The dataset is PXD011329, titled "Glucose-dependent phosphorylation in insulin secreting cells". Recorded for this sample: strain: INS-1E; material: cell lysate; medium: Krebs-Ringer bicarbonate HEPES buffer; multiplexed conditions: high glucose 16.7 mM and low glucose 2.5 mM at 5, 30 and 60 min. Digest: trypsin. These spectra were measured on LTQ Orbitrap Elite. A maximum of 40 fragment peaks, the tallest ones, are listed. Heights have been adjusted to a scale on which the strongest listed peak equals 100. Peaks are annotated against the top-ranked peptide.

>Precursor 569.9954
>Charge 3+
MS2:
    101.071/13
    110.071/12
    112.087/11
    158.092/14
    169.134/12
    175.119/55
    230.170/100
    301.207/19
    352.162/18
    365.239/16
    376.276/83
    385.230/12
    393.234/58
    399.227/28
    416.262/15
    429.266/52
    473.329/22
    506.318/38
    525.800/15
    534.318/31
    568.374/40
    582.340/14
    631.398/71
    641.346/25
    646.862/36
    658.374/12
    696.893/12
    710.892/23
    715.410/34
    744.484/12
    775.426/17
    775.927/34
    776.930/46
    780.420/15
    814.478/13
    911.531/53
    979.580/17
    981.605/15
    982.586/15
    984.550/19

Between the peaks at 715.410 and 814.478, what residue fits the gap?
The distance between the peaks is 99.068, which fits the residue mass of valine (V), 99.068.

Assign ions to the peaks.
* 175.119 = y(1)
* 416.262 = y(3)
* 715.410 = y(6)
* 814.478 = y(7)
* 911.531 = y(8)
* 534.318 = y(9) 2+
* 301.207 = b(1)
* 429.266 = b(2)
* 641.346 = b(4)
* 399.227 = b(5) 2+
* 525.800 = b(8) 2+
* 582.340 = b(9) 2+
* 646.862 = b(10) 2+
* 710.892 = b(11) 2+
* 158.092 = y(1)-NH3
* 780.420 = b(5)-NH3
* 101.071 = imm Q
* 112.087 = imm R-NH3
* 230.170 = cleaved tag

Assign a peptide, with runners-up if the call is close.
[+229.1629]-AQPDRPVGLEQLR
Match probability: 99%